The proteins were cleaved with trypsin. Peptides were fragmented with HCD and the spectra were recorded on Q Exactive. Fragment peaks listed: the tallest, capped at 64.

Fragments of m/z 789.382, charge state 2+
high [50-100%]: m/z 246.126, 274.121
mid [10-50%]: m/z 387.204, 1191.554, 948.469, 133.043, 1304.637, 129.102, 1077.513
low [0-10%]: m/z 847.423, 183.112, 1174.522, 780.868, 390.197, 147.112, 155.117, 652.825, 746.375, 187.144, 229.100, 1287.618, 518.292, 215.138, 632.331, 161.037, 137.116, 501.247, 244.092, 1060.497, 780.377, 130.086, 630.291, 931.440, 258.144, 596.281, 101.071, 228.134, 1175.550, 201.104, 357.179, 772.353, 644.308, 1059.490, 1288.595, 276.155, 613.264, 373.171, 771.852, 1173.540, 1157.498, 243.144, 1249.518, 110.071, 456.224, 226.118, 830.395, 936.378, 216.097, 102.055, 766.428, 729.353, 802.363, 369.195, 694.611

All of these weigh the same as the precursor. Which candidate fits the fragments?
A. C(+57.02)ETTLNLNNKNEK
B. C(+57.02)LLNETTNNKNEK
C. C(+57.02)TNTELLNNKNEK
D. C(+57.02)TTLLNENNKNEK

Best fit: B

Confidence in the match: 0.99
Explained peaks: a2+ (246.13); b2+ (274.12); b3+ (387.20); y10+ (1191.55); y8+ (948.47); a1+ (133.04); y11+ (1304.64); y1-H2O+ (129.10); y9+ (1077.51); y7+ (847.42); y10-NH3+ (1174.52); p-NH3++ (780.87); y3+ (390.20); y1+ (147.11); y11++ (652.83); y6+ (746.38); y11-NH3+ (1287.62); y4+ (518.29); y5+ (632.33); b4+ (501.25); internal NE (244.09); p-H2O++ (780.38); y1-NH3+ (130.09); b5+ (630.29); y8-NH3+ (931.44); y2-H2O+ (258.14); y10++ (596.28); internal LN (228.13); y11-NH3++ (644.31); y2+ (276.16); b5-NH3+ (613.26); y3-NH3+ (373.17); y10-H2O+ (1173.54); internal NK (243.14); y7-NH3+ (830.40); internal TN (216.10); imm(E) (102.06); y6-NH3+ (729.35); b3-H2O+ (369.20)